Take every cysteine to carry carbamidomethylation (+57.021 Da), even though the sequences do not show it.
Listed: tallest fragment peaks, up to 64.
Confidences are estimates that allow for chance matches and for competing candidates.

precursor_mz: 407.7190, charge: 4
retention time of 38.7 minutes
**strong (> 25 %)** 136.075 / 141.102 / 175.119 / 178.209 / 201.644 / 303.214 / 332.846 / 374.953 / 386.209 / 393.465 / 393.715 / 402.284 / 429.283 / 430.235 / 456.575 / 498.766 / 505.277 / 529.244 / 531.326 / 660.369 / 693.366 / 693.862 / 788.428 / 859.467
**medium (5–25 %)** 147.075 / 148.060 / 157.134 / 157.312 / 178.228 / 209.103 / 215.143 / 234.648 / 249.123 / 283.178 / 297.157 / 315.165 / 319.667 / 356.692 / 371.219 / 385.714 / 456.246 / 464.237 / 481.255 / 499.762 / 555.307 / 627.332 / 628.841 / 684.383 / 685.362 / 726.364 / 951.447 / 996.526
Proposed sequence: K(+114.04)EFLHAQEEVKR [0.99]
Elemental formula: C71H114N22O22; Theoretical neutral mass: 1626.8478 Da; Intensity explained: 48%; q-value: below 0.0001; From protein: 26S proteasome regulatory subunit 6B (PSMC4, P43686); Position in protein: 70-81; Organism: Homo sapiens; Observed mass: 1626.847 Da
Assignments:
m/z 498.77: y8^2+
m/z 660.37: y5
m/z 175.12: y1
m/z 201.64: y3^2+
m/z 430.24: y7^2+
m/z 303.21: y2
m/z 859.47: y7
m/z 788.43: y6
m/z 332.85: y8^3+
m/z 402.28: y3
m/z 693.86: y11^2+ iso1
m/z 531.33: y4
m/z 693.37: y11^2+
m/z 386.21: y6-17^2+
m/z 628.84: y10^2+
m/z 555.31: y9^2+
m/z 996.53: y8
m/z 385.71: y6-18^2+
m/z 209.10: internal-HA

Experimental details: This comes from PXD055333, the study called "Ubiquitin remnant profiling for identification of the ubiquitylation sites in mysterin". The sample derives from Homo sapiens. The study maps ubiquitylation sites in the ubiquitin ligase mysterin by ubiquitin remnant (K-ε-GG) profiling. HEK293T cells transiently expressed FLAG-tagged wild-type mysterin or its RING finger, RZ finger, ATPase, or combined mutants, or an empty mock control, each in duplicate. The sample was digested using trypsin. Instrument: Orbitrap Fusion Lumos, HCD.